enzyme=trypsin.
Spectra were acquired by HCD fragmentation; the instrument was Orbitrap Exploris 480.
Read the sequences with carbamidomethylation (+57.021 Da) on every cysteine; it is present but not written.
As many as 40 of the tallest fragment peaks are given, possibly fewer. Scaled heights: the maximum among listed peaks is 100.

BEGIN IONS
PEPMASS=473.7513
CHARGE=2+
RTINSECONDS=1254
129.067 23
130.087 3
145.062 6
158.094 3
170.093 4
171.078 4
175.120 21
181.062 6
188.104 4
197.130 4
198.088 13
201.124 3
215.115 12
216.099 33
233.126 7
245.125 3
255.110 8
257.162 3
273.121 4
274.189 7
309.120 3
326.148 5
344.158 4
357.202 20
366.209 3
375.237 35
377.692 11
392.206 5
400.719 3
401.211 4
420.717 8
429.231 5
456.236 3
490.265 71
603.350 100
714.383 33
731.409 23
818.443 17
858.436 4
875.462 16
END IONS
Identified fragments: 175.120 -> y1 +R; 274.189 -> y2 +V; 375.237 -> y3 +T; 490.265 -> y4 +D; 603.350 -> y5 +L; 731.409 -> y6 +Q; 366.209 -> y6^2; 818.443 -> y7 +S; 875.462 -> y8 +G; 129.067 -> b2 +AG; 216.099 -> b3 +S; 344.158 -> b4 +Q; 158.094 -> y1-NH3; 257.162 -> y2-NH3; 714.383 -> y6-NH3; 357.202 -> y6-H2O^2; 400.719 -> y7-H2O^2; 401.211 -> y7-NH3^2; 858.436 -> y8-NH3; 429.231 -> y8-H2O^2; 198.088 -> b3-H2O; 326.148 -> b4-H2O; 188.104 -> a3; 145.062 -> int. GS; 201.124 -> int. TV; 255.110 -> int. GSQ-H2O; 273.121 -> int. GSQ
Sequences that fit:
#1 AGSQLDTVR 99%
Mods: none | Theoretical neutral mass: 945.4880 Da | Precursor error: +0.1 ppm | Matched intensity: 87% | Cleavages seen: 8 of 8 | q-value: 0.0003 | Neutral mass: 945.488 Da | Peptide ends: one end was not made by the enzyme | Order not shown by the fragments: none